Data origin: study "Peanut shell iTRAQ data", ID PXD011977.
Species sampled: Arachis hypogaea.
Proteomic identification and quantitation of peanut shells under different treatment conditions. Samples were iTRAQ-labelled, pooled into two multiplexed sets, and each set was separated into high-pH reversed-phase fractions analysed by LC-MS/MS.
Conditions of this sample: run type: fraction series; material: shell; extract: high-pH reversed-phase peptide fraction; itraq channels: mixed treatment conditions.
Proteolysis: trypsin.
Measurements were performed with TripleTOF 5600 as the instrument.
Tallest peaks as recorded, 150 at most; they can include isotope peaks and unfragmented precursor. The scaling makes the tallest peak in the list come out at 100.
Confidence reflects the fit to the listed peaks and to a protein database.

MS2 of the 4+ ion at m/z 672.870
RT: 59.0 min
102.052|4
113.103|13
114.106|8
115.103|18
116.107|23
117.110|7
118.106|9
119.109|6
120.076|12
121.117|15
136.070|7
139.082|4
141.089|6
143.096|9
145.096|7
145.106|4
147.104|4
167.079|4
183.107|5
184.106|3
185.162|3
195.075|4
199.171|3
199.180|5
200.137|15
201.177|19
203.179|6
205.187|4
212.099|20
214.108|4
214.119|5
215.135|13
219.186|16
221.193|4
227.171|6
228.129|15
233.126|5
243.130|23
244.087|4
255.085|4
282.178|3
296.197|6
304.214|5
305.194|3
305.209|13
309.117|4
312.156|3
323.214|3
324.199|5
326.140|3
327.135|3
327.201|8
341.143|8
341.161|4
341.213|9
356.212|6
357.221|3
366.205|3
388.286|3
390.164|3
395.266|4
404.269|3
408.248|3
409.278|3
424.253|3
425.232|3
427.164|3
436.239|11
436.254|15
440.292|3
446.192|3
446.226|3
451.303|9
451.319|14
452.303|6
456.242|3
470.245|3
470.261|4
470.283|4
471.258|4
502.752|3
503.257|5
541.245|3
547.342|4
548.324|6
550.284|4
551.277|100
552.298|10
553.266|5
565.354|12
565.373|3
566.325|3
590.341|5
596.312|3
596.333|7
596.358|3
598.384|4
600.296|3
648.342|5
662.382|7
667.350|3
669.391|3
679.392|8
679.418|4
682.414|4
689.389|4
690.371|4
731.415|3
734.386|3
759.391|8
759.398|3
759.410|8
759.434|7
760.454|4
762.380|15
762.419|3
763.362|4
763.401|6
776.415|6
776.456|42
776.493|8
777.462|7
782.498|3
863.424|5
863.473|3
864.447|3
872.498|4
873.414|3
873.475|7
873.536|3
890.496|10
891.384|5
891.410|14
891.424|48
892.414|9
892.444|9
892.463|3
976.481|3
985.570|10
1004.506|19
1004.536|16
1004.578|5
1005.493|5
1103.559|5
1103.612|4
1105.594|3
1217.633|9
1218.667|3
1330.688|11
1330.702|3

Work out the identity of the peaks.
y1 +K[iTRAQ8plex] 451.319
y2 +N 565.354
y3 +N 679.392
y4 +P 776.456
y5 +N 890.496
b1 +[iTRAQ8plex]-M 436.254
b2 +D 551.277
b3 +P 648.342
b4 +N 762.380
b5 +E 891.424
b6 +L 1004.506
b7 +V 1103.559
b8 +N 1217.633
b9 +L 1330.688
y2-NH3 548.324
y3-NH3 662.382
y4-NH3 759.434
y5-NH3 873.475
b5-H2O 873.414
a4 734.386
a5 863.424
int. LVN 327.201
int. PNE 341.143
int. NLIE 470.261
tag reporter 113.103
tag reporter 114.106
tag reporter 115.103
tag reporter 116.107
tag reporter 117.110
tag reporter 118.106
tag reporter 119.109
tag reporter 121.117
y4 iso1 777.462

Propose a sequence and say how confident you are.
[iTRAQ8plex]-MDPNELVNLIEILNPNNK[iTRAQ8plex] 99%

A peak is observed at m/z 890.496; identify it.
m/z 890.496, ion y5, the last 5 residues (NPNNK), charge 1+.

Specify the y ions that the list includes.
y1, y2, y3, y4 and y5.

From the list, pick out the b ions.
b1, b2, b3, b4, b5, b6, b7, b8 and b9.